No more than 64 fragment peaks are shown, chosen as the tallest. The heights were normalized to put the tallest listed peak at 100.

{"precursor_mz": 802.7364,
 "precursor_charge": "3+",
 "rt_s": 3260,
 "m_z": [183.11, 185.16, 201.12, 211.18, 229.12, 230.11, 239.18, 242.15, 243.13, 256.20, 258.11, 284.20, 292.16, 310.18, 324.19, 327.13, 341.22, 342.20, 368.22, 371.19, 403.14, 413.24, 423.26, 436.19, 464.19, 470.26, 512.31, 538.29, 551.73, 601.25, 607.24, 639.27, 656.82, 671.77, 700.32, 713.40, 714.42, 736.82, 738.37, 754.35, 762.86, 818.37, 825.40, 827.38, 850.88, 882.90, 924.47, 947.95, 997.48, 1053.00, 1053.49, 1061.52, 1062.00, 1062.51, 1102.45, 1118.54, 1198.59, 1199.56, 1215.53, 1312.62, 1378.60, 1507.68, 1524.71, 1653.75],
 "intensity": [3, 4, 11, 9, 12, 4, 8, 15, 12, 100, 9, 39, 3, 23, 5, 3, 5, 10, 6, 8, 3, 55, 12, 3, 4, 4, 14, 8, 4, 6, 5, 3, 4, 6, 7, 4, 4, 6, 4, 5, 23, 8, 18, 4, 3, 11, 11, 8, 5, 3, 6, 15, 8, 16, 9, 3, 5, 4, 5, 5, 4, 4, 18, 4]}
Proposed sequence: [+57.0215]-ILEVLQEPDNHHVSAEDLYK
Probability correct: 0.85
Molecular formula: C106H164N28O36
Calculated monoisotopic mass: 2405.1863 Da
Precursor error: +0.4 ppm
Cleavages seen: 15 of 19
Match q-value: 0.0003
From protein: Ferric uptake regulation protein (fur, P0A9B1)
Position in protein: 22-41
Taxon: Escherichia coli
Neutral mass: 2405.187 Da
Ions assigned:
201.12 → int. EV-28
229.12 → int. EV
230.11 → int. QE-28
242.15 → int. LQ
243.13 → int. LE
256.20 → a2
258.11 → int. QE
284.20 → b2
292.16 → y2-18
310.18 → y2
324.19 → int. LEV-18
327.13 → int. PDN
341.22 → int. VLQ
342.20 → int. LEV
371.19 → int. LQE
403.14 → int. SAED
413.24 → b3
423.26 → y3
464.19 → int. PDNH
470.26 → int. EVLQ
512.31 → b4
538.29 → y4
601.25 → int. PDNHH
656.82 → y11^2
700.32 → int. PDNHHV
738.37 → y6
754.35 → y13-17^2
762.86 → y13^2
818.37 → y14-18^2
825.40 → y7
827.38 → y14^2
882.90 → y15-17^2
924.47 → y8
947.95 → y16^2
997.48 → y17^2
1053.00 → y18-18^2
1053.49 → y18-17^2
1061.52 → y9
1062.00 → y18^2
1062.51 → y18^2 iso1
1118.54 → y19^2
1198.59 → y10
1312.62 → y11
1507.68 → y13-17
1524.71 → y13
1653.75 → y14

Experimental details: Source species: Escherichia coli. Digestion of the proteins employed trypsin. Mass spectrometer Q Exactive, fragmentation HCD.